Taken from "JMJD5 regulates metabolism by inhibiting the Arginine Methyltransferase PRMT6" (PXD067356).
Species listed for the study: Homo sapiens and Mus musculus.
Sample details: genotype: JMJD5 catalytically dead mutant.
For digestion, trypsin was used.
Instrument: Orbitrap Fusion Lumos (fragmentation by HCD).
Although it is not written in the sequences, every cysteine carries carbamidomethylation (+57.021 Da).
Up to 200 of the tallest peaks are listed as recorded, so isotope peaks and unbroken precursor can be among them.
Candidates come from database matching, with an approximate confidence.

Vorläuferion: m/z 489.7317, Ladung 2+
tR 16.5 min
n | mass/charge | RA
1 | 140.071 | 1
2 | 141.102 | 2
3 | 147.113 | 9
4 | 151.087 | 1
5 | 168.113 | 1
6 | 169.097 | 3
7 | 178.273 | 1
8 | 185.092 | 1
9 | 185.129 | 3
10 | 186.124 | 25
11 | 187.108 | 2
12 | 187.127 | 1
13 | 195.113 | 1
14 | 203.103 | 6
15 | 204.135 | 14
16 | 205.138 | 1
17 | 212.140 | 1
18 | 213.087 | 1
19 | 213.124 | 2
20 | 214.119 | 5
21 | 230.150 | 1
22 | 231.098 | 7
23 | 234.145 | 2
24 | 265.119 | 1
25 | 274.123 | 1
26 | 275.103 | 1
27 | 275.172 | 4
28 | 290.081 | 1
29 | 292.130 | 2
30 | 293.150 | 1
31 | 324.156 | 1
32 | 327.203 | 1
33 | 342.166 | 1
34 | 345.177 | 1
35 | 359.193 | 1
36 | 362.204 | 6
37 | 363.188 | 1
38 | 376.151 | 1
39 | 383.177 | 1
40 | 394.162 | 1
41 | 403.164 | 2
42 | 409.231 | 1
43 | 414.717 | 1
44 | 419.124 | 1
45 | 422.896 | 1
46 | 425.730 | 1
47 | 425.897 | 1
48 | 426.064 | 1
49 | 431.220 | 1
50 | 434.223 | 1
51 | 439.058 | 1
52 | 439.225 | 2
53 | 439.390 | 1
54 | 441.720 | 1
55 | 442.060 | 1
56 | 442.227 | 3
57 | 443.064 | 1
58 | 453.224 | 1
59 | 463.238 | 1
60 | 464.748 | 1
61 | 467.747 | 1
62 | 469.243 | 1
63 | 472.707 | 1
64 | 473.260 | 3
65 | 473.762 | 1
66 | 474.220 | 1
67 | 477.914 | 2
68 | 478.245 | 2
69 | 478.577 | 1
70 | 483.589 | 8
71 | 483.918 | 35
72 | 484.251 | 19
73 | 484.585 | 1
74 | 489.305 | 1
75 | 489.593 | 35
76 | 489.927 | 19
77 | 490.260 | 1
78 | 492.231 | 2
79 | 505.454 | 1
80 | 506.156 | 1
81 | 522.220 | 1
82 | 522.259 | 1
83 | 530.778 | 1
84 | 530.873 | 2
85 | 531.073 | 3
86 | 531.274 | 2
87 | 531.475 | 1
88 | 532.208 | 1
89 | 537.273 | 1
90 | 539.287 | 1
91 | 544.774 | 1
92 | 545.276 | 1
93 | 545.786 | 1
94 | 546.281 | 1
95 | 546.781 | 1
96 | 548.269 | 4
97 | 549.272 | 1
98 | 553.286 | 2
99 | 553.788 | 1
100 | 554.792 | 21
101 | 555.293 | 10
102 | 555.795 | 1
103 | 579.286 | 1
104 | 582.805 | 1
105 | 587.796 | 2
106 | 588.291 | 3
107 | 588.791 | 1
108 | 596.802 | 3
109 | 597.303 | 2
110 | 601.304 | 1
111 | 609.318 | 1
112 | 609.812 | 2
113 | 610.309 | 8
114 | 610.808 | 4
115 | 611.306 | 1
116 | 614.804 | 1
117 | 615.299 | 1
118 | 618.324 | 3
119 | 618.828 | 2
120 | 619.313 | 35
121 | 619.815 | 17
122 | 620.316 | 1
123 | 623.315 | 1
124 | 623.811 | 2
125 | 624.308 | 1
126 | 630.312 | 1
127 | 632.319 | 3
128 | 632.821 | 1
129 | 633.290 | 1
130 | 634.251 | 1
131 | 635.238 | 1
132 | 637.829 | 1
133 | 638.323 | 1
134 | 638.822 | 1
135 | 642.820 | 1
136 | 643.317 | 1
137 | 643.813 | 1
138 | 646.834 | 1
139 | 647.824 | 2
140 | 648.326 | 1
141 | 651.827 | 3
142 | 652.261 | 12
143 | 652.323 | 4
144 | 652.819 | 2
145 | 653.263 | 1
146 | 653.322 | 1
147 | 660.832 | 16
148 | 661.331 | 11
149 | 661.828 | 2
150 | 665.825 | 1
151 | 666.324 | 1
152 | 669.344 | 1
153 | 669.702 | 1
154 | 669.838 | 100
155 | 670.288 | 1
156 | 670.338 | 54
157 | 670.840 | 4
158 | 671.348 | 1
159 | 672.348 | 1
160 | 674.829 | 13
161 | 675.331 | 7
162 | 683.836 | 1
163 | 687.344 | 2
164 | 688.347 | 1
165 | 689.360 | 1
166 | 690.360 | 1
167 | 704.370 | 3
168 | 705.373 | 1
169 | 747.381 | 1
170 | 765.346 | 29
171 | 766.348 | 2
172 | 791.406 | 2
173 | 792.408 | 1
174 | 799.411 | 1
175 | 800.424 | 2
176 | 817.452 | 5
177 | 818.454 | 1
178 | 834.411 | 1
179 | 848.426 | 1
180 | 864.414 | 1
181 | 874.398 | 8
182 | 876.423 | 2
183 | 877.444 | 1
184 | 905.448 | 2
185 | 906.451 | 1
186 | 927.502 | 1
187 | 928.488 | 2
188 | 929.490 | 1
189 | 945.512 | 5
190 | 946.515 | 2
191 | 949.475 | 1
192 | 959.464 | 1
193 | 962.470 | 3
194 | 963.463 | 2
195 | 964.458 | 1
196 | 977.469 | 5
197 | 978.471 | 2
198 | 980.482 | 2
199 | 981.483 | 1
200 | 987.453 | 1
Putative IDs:
- NVICEESK	99%
Chemical formula: C39H67N11O16S
Calculated mass: 977.4488 Da
Share of listed intensity explained: 13%
Residues the ladder does not order: none
Annotated peaks: 765.346 y6, 186.124 a2, 652.261 y5, 147.113 y1, 214.119 b2, 492.231 y4, 766.348 y6 M+1, 234.145 y2, 363.188 y3, 383.177 y6^2, 345.177 y3-H2O, 864.414 y7, 474.220 y4-H2O, 327.203 b3, 634.251 y5-H2O, 653.263 y5 M+1, 187.127 a2 M+1, 635.238 y5-NH3